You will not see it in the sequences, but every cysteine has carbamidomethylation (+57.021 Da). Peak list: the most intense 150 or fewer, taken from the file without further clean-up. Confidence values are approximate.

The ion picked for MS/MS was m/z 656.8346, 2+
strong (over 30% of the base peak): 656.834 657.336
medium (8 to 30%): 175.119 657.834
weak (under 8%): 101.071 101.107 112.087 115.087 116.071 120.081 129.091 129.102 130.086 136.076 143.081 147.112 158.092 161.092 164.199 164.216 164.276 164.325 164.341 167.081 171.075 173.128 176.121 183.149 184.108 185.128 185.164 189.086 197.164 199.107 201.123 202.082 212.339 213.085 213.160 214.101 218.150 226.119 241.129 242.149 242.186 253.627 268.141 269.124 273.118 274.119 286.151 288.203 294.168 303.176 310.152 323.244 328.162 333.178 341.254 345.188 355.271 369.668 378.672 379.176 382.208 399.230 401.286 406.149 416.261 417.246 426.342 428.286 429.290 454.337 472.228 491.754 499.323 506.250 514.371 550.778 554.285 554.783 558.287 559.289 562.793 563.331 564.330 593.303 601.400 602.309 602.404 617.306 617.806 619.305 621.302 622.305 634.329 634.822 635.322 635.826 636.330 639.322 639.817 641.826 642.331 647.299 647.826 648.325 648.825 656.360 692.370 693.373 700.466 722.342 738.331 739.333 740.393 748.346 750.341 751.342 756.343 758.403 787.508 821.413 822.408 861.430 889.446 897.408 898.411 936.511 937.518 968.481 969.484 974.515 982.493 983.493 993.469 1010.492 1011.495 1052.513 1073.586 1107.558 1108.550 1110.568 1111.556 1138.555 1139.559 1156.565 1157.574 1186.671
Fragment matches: 175.119 y1, 303.176 y2, 416.261 y3, 563.331 y4, 692.370 y5, 821.413 y6, 968.481 y7, 562.793 y8++, 189.086 b2, 345.188 b3, 621.302 b5, 750.341 b6, 897.408 b7, 1010.492 b8, 1138.555 b9, 158.092 y1-NH3, 286.151 y2-NH3, 399.230 y3-NH3, 1107.558 y8-NH3, 554.285 y8-NH3++, 171.075 b2-H2O, 328.162 b3-NH3, 993.469 b8-NH3, 161.092 a2, 593.303 a5, 722.342 a6, 982.493 a8, 647.826 precursor-H2O++, 648.325 precursor-NH3++, 656.834 precursor++, 242.149 internal LQ, 101.071 Imm-Q, 112.087 Imm-R-NH3, 120.081 Imm-F, 176.121 y1 isotope, 554.783 y8-NH3++ isotope, 564.330 y4 isotope, 622.305 b5 isotope, 648.825 precursor-NH3++ isotope, 657.336 precursor++ isotope, 657.834 precursor++ 2nd isotope, 693.373 y5 isotope, 751.342 b6 isotope, 898.411 b7 isotope, 969.484 y7 isotope, 983.493 a8 isotope, 1011.495 b8 isotope, 1139.559 b9 isotope
Match: STRFEEFLQR
Chance of being right: 99%
Chemical formula: C58H89N17O18; Intensity explained: 72%; Bond coverage: 8 of 9; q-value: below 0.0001; Protein's organism: Mus musculus; Measured neutral mass: 1311.655 Da

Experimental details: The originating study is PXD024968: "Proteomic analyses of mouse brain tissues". The sample was prepared from Mus musculus. Protease for the digest: trypsin. Tandem mass spectra were obtained on Q Exactive HF by means of HCD fragmentation.